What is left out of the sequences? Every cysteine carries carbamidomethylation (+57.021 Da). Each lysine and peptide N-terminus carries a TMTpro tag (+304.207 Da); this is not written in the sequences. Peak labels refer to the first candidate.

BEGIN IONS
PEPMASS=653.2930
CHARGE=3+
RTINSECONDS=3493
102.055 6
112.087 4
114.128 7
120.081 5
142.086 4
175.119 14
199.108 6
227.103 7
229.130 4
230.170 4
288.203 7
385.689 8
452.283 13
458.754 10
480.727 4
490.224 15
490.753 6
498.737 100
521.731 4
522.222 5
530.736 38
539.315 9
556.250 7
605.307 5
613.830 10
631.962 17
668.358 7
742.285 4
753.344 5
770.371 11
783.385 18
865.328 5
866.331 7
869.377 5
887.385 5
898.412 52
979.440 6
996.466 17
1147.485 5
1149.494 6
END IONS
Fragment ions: 498.737 y7-64(2+), 898.412 b5, 530.736 y7(2+), 783.385 b4, 631.962 parent-64(3+), 996.466 y7-64, 175.119 y1, 452.283 b1, 770.371 y5-64, 539.315 b2, 668.358 b3, 288.203 y2, 102.055 immonium E, 979.440 parent(2+), 120.081 immonium F, 522.222 y7-17(2+), 112.087 immonium R-17, 521.731 y7-18(2+)
Peptide: FSEDDPEY(ph)M(ox)RLR
Assignment confidence: 99%
Calculated mass: 1956.8613 Da | Error: -2.1 ppm | Intensity explained: 71% | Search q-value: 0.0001 | Taxon: Homo sapiens | Order not fixed by the main ion series: P6-R10

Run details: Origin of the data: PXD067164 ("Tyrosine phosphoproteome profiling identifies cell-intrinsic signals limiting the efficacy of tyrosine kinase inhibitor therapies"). Sample source (organism): Homo sapiens. The proteins were cleaved with trypsin. Acquired on Orbitrap Exploris 480 with HCD.